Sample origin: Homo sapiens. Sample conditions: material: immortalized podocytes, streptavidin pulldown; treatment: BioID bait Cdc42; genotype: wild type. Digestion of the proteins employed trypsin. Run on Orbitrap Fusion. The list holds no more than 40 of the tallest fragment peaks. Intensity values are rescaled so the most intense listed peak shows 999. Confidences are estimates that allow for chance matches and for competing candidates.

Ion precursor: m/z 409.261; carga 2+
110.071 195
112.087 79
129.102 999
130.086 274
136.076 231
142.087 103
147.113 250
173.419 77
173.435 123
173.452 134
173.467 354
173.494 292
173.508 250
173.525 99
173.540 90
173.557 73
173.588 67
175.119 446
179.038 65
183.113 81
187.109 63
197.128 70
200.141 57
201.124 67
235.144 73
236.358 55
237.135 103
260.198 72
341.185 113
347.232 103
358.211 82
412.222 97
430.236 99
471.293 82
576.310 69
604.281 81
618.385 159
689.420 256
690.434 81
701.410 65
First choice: KASAISIK
ID confidence: firm, 99%
Also possible: none close
PTMs: none
Chemical formula: C36H68N10O11
Theoretical neutral mass: 816.5069 Da
Intensity explained: 41%
Bonds covered: 6 of 7
Precursor neutral mass: 816.507 Da
Order taken from the database: S3-A4
Peak annotations: y1-H2O (129.10); y1-NH3 (130.09); y1 (147.11); b2-NH3 (183.11); b2 (200.14); y2 (260.20); b4-NH3 (341.19); y3 (347.23); b4 (358.21); b5 (471.29); y6 (618.39); y7 (689.42)